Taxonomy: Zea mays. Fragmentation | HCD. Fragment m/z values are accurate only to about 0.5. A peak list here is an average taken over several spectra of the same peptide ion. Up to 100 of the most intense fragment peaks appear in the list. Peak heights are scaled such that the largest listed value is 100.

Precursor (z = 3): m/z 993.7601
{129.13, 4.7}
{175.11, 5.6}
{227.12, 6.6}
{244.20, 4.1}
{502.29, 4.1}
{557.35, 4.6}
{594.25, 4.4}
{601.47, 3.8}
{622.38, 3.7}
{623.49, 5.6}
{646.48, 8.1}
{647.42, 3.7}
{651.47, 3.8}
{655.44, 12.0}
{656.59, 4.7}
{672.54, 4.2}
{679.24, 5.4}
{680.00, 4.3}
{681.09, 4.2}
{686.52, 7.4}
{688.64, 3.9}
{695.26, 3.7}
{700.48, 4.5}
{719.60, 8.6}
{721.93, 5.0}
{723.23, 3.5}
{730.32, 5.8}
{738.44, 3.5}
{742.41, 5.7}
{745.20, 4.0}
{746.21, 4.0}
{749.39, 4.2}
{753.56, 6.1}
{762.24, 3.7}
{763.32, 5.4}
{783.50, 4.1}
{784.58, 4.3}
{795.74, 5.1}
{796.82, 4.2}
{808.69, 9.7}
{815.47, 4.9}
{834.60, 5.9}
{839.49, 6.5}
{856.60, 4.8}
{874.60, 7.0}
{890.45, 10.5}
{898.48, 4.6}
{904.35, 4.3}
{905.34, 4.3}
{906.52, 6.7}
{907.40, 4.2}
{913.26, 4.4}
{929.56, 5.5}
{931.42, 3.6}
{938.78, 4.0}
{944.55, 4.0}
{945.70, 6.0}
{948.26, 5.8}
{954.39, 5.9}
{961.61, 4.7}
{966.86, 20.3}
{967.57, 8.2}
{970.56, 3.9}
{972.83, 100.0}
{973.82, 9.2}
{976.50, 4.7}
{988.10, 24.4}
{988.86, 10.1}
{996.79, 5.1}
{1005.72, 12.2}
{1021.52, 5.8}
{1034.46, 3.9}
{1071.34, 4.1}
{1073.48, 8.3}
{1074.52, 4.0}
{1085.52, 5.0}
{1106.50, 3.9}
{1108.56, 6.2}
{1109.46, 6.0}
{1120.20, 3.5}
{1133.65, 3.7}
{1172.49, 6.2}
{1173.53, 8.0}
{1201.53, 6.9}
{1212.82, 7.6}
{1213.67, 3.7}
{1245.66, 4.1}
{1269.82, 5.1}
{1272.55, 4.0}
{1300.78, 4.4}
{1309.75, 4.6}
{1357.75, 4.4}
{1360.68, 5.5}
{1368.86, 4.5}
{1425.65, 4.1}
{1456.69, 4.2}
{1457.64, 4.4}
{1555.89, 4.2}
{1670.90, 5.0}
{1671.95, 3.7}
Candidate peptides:
1. SRPTEEDEEQVGVVDHSDNNGEM[Oxidation]YAR (prob. 0.99)
PTMs: oxidation on M23
Elemental formula: C119H183N37O51S
Bond coverage: 17 of 25
Order not shown by the fragments: S1-R2, P3-E6, G21-E22, M23-A25
Marked peaks: 175.11 = y1+, 227.12 = b2-NH3+, 244.20 = b2+, 646.48 = y11-H2O++, 655.44 = y11++, 700.48 = b6+, 742.41 = y6+, 808.69 = b22+++, 815.47 = b7+, 944.55 = b8+, 970.56 = y8+, 988.10 = precursor-H2O+++, 1005.72 = b18++, 1073.48 = b9+, 1074.52 = b9+ iso1, 1085.52 = y9+, 1172.49 = y10+, 1173.53 = a10+, 1201.53 = b10+, 1300.78 = b11+, 1357.75 = b12+, 1456.69 = b13+, 1457.64 = b13+ iso1, 1555.89 = b14+, 1670.90 = b15+, 1671.95 = b15+ iso1